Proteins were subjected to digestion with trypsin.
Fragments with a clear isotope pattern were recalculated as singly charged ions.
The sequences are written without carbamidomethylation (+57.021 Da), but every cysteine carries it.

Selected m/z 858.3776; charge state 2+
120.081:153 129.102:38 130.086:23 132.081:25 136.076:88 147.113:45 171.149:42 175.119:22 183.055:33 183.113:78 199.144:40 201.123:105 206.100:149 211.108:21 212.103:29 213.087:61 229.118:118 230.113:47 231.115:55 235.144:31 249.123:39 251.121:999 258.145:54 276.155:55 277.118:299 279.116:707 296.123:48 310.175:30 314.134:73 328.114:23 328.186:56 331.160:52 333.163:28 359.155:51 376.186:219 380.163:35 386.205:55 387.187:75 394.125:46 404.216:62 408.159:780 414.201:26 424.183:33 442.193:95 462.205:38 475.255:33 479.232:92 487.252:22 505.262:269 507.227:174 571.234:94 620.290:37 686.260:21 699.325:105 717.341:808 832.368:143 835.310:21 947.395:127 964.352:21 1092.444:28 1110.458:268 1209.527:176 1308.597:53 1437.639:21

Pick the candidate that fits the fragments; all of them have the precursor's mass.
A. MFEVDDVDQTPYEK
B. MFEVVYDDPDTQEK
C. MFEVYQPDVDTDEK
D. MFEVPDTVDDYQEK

Answer: B, MFEVVYDDPDTQEK. For the b and y ions, the match counts are 8 for A, 15 for B, 8 for C and 9 for D.

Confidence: very strong
Peaks accounted for:
120.081,immonium F
129.102,y(1)-H2O
130.086,y(1)-NH3
136.076,immonium Y
147.113,y(1)
171.149,internal VV-CO
199.144,internal VV
201.123,internal EV-CO
211.108,internal EV-H2O
212.103,internal TQ-H2O
213.087,internal DP
229.118,internal EV
230.113,internal TQ
249.123,internal FE-CO
251.121,a(2)
258.145,y(2)-H2O
276.155,y(2)
277.118,internal FE
279.116,b(2)
296.123,internal PDT-H2O
310.175,internal EVV-H2O
314.134,internal PDT
328.114,internal DDP
328.186,internal EVV
359.155,internal TQE
376.186,internal FEV
380.163,a(3)
386.205,y(3)-H2O
387.187,y(3)-NH3
394.125,internal YDD
404.216,y(3)
408.159,b(3)
442.193,internal PDTQ
475.255,internal FEVV
479.232,a(4)
487.252,y(4)-H2O
505.262,y(4)
507.227,b(4)
571.234,internal PDTQE
620.290,y(5)
699.325,y(6)-H2O
717.341,y(6)
832.368,y(7)
947.395,y(8)
1092.444,y(9)-H2O
1110.458,y(9)
1209.527,y(10)
1308.597,y(11)
1437.639,y(12)